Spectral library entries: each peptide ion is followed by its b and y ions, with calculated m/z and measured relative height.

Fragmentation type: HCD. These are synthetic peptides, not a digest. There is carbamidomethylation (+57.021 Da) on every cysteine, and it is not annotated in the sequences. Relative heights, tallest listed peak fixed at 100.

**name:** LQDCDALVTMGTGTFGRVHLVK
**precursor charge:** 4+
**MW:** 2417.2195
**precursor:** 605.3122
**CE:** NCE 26
m/z & rel. int. (%) & label \\
752.409 & 100 & y14++ \\
636.365 & 85 & y12++ \\
816.356 & 38 & b7 \\
801.943 & 32 & y15++ \\
701.885 & 31 & y13++ \\
703.272 & 26 & b6 \\
147.113 & 13 & y1 \\
242.150 & 10 & b2 \\
607.854 & 9 & y11++ \\
915.424 & 7 & b8 \\
501.942 & 7 & y14+++ \\
557.330 & 5 & y10++ \\
632.234 & 5 & b5 \\
534.964 & 4 & y15+++ \\
357.177 & 3 & b3 \\
END

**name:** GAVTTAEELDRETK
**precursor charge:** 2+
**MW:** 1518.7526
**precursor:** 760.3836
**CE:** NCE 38
m/z & rel. int. (%) & label \\
147.113 & 100 & y1 \\
228.134 & 73 & b3 \\
1019.500 & 73 & y8 \\
1090.537 & 68 & y9 \\
1191.585 & 63 & y10 \\
890.458 & 59 & y7 \\
329.182 & 59 & b4 \\
248.160 & 50 & y2 \\
1292.633 & 50 & y11 \\
648.331 & 46 & y5 \\
533.304 & 39 & y4 \\
696.354 & 36 & y12++ \\
646.820 & 30 & y11++ \\
596.296 & 28 & y10++ \\
129.066 & 17 & b2 \\
END

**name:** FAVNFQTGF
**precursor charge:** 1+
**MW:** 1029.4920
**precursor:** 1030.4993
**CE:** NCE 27
m/z & rel. int. (%) & label \\
579.293 & 100 & b5 \\
432.224 & 76 & b4 \\
452.214 & 52 & y4 \\
707.351 & 49 & b6 \\
219.113 & 35 & b2 \\
808.399 & 34 & b7 \\
599.282 & 31 & y5 \\
318.181 & 25 & b3 \\
324.155 & 23 & y3 \\
713.325 & 17 & y6 \\
223.108 & 14 & y2 \\
865.420 & 11 & b8 \\
166.086 & 10 & y1 \\
812.394 & 10 & y7 \\
883.431 & 2 & y8 \\
END

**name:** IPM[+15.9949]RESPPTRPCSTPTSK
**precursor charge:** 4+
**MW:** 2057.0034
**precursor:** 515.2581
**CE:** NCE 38
m/z & rel. int. (%) & label \\
616.309 & 100 & y11++ \\
147.113 & 99 & y1 \\
234.145 & 99 & y2 \\
648.980 & 99 & y17+++ \\
432.245 & 60 & y4 \\
664.835 & 56 & y12++ \\
877.408 & 40 & y8 \\
616.629 & 25 & y16+++ \\
443.559 & 16 & y12+++ \\
567.618 & 16 & y15+++ \\
708.351 & 10 & y13++ \\
439.208 & 10 & y8++ \\
567.782 & 10 & y10++ \\
335.193 & 9 & y3 \\
517.258 & 9 & y9++ \\
780.356 & 9 & y7 \\
620.325 & 8 & y6 \\
1231.610 & 6 & y11 \\
763.366 & 5 & b13++ \\
813.890 & 5 & b14++ \\
END

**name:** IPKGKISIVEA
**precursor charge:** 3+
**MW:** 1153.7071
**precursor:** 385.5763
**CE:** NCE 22
m/z & rel. int. (%) & label \\
468.816 & 100 & b9++ \\
533.337 & 96 & b10++ \\
419.281 & 38 & b8++ \\
724.472 & 13 & b7 \\
521.319 & 12 & y10++ \\
219.098 & 8 & y2 \\
362.739 & 7 & b7++ \\
837.556 & 7 & b8 \\
211.144 & 6 & b2 \\
339.239 & 3 & b3 \\
637.440 & 2 & b6 \\
936.624 & 1 & b9 \\
816.483 & 1 & y8 \\
318.166 & 1 & y3 \\
380.234 & 1 & y7++ \\
END

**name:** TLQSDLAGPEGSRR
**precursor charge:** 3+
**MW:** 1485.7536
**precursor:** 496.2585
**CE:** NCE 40
m/z & rel. int. (%) & label \\
471.759 & 100 & y9++ \\
572.789 & 60 & y11++ \\
175.119 & 57 & y1 \\
636.818 & 52 & y12++ \\
415.217 & 44 & y8++ \\
379.699 & 40 & y7++ \\
215.139 & 26 & b2 \\
529.273 & 19 & y10++ \\
758.390 & 13 & y7 \\
475.274 & 12 & y4 \\
351.188 & 10 & y6++ \\
829.427 & 9 & y8 \\
238.140 & 7 & y4++ \\
701.369 & 7 & y6 \\
693.360 & 7 & y13++ \\
786.399 & 5 & b8 \\
942.512 & 4 & y9 \\
430.230 & 3 & b4 \\
END

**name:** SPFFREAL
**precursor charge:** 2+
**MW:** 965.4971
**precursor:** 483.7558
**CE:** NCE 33
m/z & rel. int. (%) & label \\
782.420 & 100 & y6 \\
635.351 & 67 & y5 \\
440.240 & 42 & y7++ \\
185.092 & 22 & b2 \\
488.283 & 13 & y4 \\
132.102 & 12 & y1 \\
879.472 & 9 & y7 \\
203.139 & 9 & y2 \\
332.160 & 4 & b3 \\
764.373 & 4 & b6 \\
835.410 & 3 & b7 \\
418.208 & 2 & b7++ \\
382.690 & 2 & b6++ \\
391.713 & 1 & y6++ \\
318.169 & 1 & b5++ \\
479.229 & 1 & b4 \\
END

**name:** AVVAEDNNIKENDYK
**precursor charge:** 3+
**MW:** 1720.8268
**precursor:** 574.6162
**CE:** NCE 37
m/z & rel. int. (%) & label \\
171.113 & 100 & b2 \\
310.176 & 88 & y2 \\
796.384 & 46 & y6 \\
147.113 & 39 & y1 \\
668.289 & 33 & y5 \\
726.834 & 30 & y12++ \\
909.468 & 19 & y7 \\
539.246 & 17 & y4 \\
270.181 & 15 & b3 \\
626.794 & 13 & y10++ \\
691.315 & 12 & y11++ \\
1023.511 & 10 & y8 \\
1137.553 & 8 & y9 \\
1252.580 & 7 & y10 \\
425.203 & 7 & y3 \\
776.368 & 5 & y13++ \\
1381.623 & 4 & y11 \\
512.259 & 1 & y8++ \\
398.695 & 1 & y6++ \\
341.218 & 1 & b4 \\
END